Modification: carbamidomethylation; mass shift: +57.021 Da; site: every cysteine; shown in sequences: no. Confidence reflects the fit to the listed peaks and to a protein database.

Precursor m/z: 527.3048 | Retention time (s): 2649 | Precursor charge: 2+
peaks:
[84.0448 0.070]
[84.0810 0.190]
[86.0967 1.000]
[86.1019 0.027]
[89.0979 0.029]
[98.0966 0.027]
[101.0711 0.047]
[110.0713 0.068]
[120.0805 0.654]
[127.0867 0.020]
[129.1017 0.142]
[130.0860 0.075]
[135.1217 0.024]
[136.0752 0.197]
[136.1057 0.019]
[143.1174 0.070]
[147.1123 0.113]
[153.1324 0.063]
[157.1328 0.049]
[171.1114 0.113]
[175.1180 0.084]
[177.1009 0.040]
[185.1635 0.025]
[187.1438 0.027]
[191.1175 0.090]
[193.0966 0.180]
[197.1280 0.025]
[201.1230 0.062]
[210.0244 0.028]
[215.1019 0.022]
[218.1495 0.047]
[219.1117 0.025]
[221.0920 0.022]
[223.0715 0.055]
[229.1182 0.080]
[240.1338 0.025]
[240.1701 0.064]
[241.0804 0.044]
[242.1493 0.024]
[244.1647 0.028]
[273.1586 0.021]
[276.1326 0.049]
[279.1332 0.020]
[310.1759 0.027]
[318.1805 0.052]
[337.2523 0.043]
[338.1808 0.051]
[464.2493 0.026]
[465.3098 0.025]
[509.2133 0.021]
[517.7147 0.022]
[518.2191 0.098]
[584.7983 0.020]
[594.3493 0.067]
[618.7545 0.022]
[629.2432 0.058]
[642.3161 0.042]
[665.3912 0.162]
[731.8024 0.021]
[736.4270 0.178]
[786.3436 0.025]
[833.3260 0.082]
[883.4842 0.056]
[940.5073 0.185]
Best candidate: IGFAAEQLAK[Label:13C(6)] 0.99
Modifications: a heavy SILAC label on K10 | Calculated mass: 1052.5962 Da | Precursor error: -1.1 ppm | Intensity explained: 56% | Bond coverage: 8 of 9 | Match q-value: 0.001 | Protein match: Dolichyl-diphosphooligosaccharide--protein glycosyltransferase subunit TUSC3 (Tusc3, Q8BTV1) | Position in protein: 171-180 | Taxon: Mus musculus | Neutral mass: 1052.595 Da | Order not fixed by the main ion series: L8-A9
Peak labels: 84.0448 E-H2O immonium | 86.0967 L/I immonium | 101.0711 Q immonium | 120.0805 F immonium | 135.1217 y(1)-H2O | 136.1057 y(1)-NH3 | 143.1174 a(2) | 153.1324 y(1) | 171.1114 b(2) | 191.1175 internal FA-CO | 219.1117 internal FA | 242.1493 internal QL | 276.1326 internal GFA | 318.1805 b(3) | 337.2523 y(3) | 465.3098 y(4) | 594.3493 y(5) | 665.3912 y(6) | 736.4270 y(7) | 883.4842 y(8) | 940.5073 y(9)

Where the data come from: Sample species: Mus musculus. Sample conditions: medium: heavy lysine (13C6-lysine) diet. Digested with trypsin. Spectra from Q Exactive, fragmentation method HCD.